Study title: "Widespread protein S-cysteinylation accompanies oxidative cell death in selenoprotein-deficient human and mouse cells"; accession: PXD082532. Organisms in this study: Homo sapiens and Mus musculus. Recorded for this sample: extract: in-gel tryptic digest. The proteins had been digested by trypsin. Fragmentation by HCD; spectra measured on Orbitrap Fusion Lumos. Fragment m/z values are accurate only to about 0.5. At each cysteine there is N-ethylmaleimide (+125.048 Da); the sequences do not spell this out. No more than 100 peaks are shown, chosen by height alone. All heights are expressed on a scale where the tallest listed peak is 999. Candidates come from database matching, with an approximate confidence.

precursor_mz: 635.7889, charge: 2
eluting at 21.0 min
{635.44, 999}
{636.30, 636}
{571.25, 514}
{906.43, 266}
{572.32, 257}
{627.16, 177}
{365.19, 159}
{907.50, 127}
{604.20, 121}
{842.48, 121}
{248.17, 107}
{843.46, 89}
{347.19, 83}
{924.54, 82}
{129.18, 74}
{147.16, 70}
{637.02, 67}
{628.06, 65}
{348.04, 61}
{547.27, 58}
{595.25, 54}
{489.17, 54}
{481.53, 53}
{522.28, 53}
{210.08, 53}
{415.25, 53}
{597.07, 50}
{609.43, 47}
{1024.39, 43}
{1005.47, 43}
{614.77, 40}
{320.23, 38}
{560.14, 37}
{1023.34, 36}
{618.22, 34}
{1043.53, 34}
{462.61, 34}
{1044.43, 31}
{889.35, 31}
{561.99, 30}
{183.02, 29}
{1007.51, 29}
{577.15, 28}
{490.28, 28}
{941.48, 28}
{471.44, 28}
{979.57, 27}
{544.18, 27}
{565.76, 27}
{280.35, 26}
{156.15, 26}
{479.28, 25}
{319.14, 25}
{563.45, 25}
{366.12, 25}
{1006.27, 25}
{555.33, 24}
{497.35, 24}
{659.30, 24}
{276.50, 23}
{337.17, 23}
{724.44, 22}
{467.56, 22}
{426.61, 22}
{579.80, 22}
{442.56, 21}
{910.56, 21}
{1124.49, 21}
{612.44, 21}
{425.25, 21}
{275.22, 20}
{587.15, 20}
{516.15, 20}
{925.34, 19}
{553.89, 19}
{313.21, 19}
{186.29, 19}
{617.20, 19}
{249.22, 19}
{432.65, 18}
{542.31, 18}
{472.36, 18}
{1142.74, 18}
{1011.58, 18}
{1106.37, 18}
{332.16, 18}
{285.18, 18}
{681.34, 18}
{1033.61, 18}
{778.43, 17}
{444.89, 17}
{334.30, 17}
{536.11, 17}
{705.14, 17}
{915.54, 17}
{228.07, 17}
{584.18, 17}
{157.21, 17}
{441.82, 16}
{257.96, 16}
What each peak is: y1 +K at 147.16; y2 +T at 248.17; y5 +AEV at 547.27; y8 +PM(ox)D at 906.43; y9 +H at 1043.53; y9++ at 522.28; b2 +(ac)-AN at 228.07; b3 +H at 365.19; b9 at 1023.34; b10 +T at 1124.49; y1-H2O at 129.18; b2-H2O at 210.08; b9-H2O at 1005.47; b10-H2O at 1106.37; a3 at 337.17; y3 or b3-H2O at 347.19; prec-H2O++ at 627.16; b3 isotope at 366.12; y8 isotope at 907.50; b9-H2O isotope at 1006.27
Possible peptides:
1) (ac)-ANHPM(ox)DAEVTK - fair
Measured neutral mass: 1269.563 Da